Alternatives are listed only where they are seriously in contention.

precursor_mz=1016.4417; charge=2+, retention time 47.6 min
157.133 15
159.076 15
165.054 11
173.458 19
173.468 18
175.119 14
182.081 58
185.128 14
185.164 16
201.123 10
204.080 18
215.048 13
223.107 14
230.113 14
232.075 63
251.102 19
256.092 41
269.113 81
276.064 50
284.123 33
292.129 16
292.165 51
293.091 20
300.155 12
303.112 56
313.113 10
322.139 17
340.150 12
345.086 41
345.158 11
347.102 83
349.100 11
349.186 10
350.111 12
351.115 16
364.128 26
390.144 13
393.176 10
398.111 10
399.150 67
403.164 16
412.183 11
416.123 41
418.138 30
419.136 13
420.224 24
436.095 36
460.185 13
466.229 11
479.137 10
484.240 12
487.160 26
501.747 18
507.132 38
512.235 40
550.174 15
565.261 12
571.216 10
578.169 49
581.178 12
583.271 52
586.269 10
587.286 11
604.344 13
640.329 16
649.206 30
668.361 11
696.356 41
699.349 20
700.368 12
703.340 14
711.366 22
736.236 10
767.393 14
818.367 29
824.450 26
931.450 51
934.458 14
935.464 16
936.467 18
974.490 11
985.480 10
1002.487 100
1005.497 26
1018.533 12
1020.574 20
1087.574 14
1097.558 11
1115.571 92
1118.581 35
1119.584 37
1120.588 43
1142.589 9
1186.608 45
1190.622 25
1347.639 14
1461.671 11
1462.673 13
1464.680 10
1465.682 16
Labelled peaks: 182.08 is y1; 269.11 is y2; 340.15 is y3; 571.22 is y5; 292.13 is b3; 420.22 is b4; 703.34 is b7; 818.37 is b8; 931.45 is b9; 466.23 is b9^2; 1002.49 is b10; 501.75 is b10^2; 1115.57 is b11; 1186.61 is b12; 1461.67 is b14; 251.10 is y2-H2O; 322.14 is y3-H2O; 393.18 is y4-H2O; 1097.56 is b11-H2O; 974.49 is a10; 1087.57 is a11; 230.11 is internal-AAS; 284.12 is internal-PGE; 300.16 is internal-DIA; 303.11 is internal-C(cam)AA; 345.16 is internal-IAC(cam); 347.10 is internal-AC(cam)D; 349.19 is internal-GYK; 390.14 is internal-C(cam)AAS; 399.15 is internal-PGED; 418.14 is internal-DC(cam)AA; 436.10 is internal-C(cam)DC(cam); 460.19 is internal-IAC(cam)D; 507.13 is internal-AC(cam)DC(cam); 512.24 is internal-PGEDI; 583.27 is internal-PGEDIA; 1462.67 is b14 iso1
Candidate sequences: {"AGYKPGEDIAIAC(cam)DC(cam)AASY": "99%"}
Mods: carbamidomethylation on C13 and carbamidomethylation on C15
Matched intensity: 48%
Bonds covered: 12 of 18
Specificity: one end was not made by the enzyme

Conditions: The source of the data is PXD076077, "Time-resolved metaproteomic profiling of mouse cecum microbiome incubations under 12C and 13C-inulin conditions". Digested with trypsin. Fragment spectra were generated by HCD and measured on Orbitrap Fusion.